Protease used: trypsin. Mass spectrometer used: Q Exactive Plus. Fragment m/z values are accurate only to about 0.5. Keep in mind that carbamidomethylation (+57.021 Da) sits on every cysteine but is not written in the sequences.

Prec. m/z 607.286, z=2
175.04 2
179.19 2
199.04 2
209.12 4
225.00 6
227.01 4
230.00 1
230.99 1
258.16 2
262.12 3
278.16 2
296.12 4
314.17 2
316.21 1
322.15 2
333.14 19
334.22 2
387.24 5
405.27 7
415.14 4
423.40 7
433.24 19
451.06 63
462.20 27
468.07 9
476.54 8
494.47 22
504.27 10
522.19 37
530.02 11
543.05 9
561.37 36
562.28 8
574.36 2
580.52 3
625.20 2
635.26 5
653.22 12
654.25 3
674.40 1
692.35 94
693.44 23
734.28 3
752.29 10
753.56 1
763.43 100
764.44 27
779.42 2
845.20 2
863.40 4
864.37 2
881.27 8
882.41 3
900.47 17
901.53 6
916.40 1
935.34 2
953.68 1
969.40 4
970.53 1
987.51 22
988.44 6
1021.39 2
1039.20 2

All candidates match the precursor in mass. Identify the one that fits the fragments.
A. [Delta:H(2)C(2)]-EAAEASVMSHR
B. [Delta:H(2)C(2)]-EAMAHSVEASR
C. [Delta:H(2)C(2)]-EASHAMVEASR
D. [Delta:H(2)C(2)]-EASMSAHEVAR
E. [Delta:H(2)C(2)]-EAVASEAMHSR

C, which is [Delta:H(2)C(2)]-EASHAMVEASR.

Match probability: 90%
Marked peaks: {"b2-H2O": 209.12, "b2": 227.01, "y2": 262.12, "b3-H2O": 296.12, "y3": 333.14, "b4-H2O": 433.24, "b4": 451.06, "y4": 462.20, "y9++": 494.47, "b5-H2O": 504.27, "b5": 522.19, "y10++": 530.02, "y5": 561.37, "y5 M+1": 562.28, "a6": 625.20, "b6-H2O": 635.26, "b6": 653.22, "b6 M+1": 654.25, "y6": 692.35, "y6 M+1": 693.44, "b7-H2O": 734.28, "b7": 752.29, "y7": 763.43, "y7 M+1": 764.44, "b8-H2O": 863.40, "b8-H2O M+1": 864.37, "b8": 881.27, "y8": 900.47, "y8 M+1": 901.53, "y9-H2O": 969.40, "y9-H2O M+1": 970.53, "y9": 987.51, "y9 M+1": 988.44}